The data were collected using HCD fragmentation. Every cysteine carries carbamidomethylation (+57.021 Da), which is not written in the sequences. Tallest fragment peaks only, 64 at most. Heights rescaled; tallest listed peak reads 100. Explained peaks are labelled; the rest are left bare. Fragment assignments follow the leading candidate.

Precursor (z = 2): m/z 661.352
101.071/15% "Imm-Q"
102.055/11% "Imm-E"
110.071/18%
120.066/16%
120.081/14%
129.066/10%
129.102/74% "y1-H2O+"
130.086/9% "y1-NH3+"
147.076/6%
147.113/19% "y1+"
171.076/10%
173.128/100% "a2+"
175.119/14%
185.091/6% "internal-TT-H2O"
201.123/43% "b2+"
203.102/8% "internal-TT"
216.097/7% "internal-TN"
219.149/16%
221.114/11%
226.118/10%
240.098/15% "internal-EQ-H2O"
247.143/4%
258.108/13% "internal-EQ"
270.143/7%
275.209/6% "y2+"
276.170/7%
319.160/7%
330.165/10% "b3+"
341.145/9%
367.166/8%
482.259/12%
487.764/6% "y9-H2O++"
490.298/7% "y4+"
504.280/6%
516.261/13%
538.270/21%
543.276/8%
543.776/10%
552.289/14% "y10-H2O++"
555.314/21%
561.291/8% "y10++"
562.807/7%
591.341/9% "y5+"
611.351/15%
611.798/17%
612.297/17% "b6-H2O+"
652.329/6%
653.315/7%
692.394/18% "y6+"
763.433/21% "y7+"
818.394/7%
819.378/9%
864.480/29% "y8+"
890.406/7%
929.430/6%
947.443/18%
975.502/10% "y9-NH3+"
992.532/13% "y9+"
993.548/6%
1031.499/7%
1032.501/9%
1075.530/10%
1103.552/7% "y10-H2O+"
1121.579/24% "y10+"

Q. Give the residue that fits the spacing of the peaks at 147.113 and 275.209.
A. The difference is 128.096, which corresponds to lysine (K), residue mass 128.095.

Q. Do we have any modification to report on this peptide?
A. No, none.

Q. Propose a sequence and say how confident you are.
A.
1. TVEQTATTTNKK, 99%

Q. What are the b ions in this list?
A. b2 and b3.

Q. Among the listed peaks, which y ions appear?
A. y1, y2, y4, y5, y6, y7, y8, y9 and y10.